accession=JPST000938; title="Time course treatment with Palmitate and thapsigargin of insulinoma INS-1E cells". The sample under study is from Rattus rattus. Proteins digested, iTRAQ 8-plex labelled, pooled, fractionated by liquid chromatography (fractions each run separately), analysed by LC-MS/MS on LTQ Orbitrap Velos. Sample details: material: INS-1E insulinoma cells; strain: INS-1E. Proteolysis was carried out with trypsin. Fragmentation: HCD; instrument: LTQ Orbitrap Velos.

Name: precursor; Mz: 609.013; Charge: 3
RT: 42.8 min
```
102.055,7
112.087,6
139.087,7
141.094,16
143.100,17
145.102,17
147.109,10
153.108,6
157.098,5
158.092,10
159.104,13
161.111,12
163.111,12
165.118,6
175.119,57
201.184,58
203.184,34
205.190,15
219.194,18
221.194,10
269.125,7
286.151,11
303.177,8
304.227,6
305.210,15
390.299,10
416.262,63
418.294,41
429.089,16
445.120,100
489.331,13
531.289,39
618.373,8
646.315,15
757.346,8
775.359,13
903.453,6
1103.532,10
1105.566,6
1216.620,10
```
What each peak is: 175.119 -> y1, 303.177 -> y2, 416.262 -> y3, 531.289 -> y4, 646.315 -> y5, 775.359 -> y6, 418.294 -> b1, 489.331 -> b2, 618.373 -> b3, 158.092 -> y1-NH3, 286.151 -> y2-NH3, 757.346 -> y6-H2O, 390.299 -> a1, 102.055 -> immonium E, 112.087 -> immonium R-NH3, 305.210 -> whole tag
Rank 1: [+304.2054]-IAEK[+304.2054]EDDLQR [almost certain]
Modifications: an iTRAQ 8-plex tag on the N-terminus and an iTRAQ 8-plex tag on K4 | Intensity explained: 44% | Source protein: Golgin subfamily A member 4 (Golga4, Q5U4E6) | Order not shown by the fragments: none